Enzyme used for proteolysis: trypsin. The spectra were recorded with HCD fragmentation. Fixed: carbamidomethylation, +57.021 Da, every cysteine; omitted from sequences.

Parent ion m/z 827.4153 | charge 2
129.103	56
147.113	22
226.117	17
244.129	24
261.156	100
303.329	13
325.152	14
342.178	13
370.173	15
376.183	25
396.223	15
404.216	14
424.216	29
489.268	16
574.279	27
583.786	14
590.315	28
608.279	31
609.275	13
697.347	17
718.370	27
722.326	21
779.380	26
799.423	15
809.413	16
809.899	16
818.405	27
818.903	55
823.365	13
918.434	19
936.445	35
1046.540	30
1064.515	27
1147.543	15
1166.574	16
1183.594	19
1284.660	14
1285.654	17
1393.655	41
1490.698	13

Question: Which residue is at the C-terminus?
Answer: Lysine, K.

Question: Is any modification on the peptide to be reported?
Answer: No, none.

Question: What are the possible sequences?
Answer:
1. PGSGATHNTLGATLDNK (99%)

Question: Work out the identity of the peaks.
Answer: 129.103 [y1-H2O], 147.113 [y1], 244.129 [y2-NH3], 261.156 [y2], 342.178 [a5], 370.173 [b5], 376.183 [y3], 489.268 [y4], 574.279 [b13-H2O 2+], 583.786 [y11-NH3 2+], 590.315 [y5], 608.279 [b7], 697.347 [b15 2+], 718.370 [y7], 722.326 [b8], 818.405 [prec-H2O 2+], 818.903 [prec-NH3 2+], 823.365 [b9], 918.434 [b10-H2O], 936.445 [b10], 1046.540 [y10], 1064.515 [b12], 1147.543 [b13-H2O], 1166.574 [y11-NH3], 1183.594 [y11], 1284.660 [y12], 1285.654 [y12 M+1], 1393.655 [b15], 1490.698 [b16-NH3]

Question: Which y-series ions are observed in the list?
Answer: y1, y2, y3, y4, y5, y7, y10, y11 and y12.

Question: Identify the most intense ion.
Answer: m/z: 261.156 | Ion: y2 | Description: the last 2 residues (NK), charge 1+

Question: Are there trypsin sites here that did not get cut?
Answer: Count: 0.

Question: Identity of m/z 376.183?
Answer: For m/z 376.183, the assignment is y3: the last 3 residues (DNK), charge 1+.